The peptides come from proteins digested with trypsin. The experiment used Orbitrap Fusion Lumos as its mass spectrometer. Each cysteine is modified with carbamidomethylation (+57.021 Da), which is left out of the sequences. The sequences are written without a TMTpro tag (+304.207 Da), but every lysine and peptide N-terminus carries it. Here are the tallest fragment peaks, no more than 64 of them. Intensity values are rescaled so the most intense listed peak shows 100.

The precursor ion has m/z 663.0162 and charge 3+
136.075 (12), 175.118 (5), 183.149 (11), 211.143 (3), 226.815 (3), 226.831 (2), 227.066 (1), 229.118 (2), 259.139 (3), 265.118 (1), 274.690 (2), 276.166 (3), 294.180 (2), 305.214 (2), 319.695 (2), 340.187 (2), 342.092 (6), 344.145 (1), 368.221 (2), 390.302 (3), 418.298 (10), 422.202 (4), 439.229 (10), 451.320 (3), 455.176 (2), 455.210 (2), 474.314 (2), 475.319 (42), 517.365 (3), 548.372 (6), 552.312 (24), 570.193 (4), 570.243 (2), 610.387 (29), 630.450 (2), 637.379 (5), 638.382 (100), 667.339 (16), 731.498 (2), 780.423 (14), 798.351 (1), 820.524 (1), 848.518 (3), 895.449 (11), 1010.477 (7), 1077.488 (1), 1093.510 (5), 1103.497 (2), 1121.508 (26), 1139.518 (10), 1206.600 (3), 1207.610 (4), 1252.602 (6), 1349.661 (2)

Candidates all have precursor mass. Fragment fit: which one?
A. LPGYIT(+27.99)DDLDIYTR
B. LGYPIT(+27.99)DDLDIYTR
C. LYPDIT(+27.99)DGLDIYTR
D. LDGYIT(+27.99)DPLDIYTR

Which one? B, LGYPIT(+27.99)DDLDIYTR. Matched ions (b and y): 13 for A, 16 for B, 8 for C and 8 for D.

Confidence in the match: 0.90
Assignments: 175.118 (y1+ +R) | 276.166 (y2+ +T) | 439.229 (y3+ +Y) | 552.312 (y4+ +I) | 667.339 (y5+ +D) | 780.423 (y6+ +L) | 895.449 (y7+ +D) | 1010.477 (y8+ +D) | 1139.518 (y9+ +T(+27.99)) | 1252.602 (y10+ +I) | 1349.661 (y11+ +P) | 418.298 (b1+ +L) | 475.319 (b2+ +G) | 638.382 (b3+ +Y) | 848.518 (b5+ +PI) | 1207.610 (b8+ +T(+27.99)DD) | 259.139 (y2-NH3+) | 422.202 (y3-NH3+) | 1121.508 (y9-H2O+) | 390.302 (a1+) | 610.387 (a3+) | 820.524 (a5+) | 183.149 (internal-PI-CO) | 211.143 (internal-PI) | 229.118 (internal-DL) | 265.118 (internal-YT) | 340.187 (internal-PIT(+27.99)) | 344.145 (internal-DDL) | 455.210 (internal-PIT(+27.99)D) | 570.243 (internal-PIT(+27.99)DD) | 136.075 (Y immonium) | 305.214 (cleaved tag)